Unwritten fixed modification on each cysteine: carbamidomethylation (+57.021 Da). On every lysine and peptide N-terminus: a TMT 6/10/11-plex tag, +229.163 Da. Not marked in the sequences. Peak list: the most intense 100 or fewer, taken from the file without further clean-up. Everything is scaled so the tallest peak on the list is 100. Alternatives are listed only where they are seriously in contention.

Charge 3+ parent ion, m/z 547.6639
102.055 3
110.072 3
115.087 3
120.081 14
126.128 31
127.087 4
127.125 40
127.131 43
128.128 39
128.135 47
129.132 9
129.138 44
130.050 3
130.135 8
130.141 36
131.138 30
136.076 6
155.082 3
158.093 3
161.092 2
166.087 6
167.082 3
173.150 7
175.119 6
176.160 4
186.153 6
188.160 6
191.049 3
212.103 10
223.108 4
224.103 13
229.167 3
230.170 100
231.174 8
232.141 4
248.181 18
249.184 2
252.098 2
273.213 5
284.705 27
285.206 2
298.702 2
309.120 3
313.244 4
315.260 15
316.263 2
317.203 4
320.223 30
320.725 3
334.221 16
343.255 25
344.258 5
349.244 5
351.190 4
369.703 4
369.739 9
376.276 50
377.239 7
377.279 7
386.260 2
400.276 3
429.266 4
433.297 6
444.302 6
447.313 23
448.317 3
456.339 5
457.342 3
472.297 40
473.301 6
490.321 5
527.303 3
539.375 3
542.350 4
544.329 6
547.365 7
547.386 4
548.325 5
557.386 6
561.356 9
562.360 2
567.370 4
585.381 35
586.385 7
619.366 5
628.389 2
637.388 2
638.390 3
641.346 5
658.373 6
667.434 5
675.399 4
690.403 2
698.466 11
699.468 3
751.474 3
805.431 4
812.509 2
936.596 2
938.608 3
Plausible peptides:
* IELLNGPNNAK (very high, 99%)
Mods: only the fixed ones
Monoisotopic mass: 1639.9663 Da
Mass error: +2.2 ppm
Bonds covered: 9 of 10
Precursor neutral mass: 1639.970 Da
Order not fixed by the main ion series: G6-P7
Fragment annotation:
102.055,Imm-E
126.128,reporter ion
127.125,reporter ion
127.131,reporter ion
128.128,reporter ion
128.135,reporter ion
129.132,reporter ion
129.138,reporter ion
130.135,reporter ion
130.141,reporter ion
131.138,reporter ion
230.170,intact tag
231.174,intact tag iso1
315.260,a(1)
316.263,a(1) iso1
343.255,b(1)
344.258,b(1) iso1
376.276,y(1)
377.279,y(1) iso1
444.302,a(2)
447.313,y(2)
448.317,y(2) iso1
472.297,b(2)
473.301,b(2) iso1
544.329,y(3)-NH3
557.386,a(3)
561.356,y(3)
562.360,y(3) iso1
567.370,b(3)-H2O
585.381,b(3)
586.385,b(3) iso1
658.373,y(4)-NH3
675.399,y(4)
698.466,b(4)
699.468,b(4) iso1
812.509,b(5)

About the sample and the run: Sample from Emiliania huxleyi. Peptides were produced with trypsin as the protease. Fragmentation: HCD; instrument: Q Exactive HF.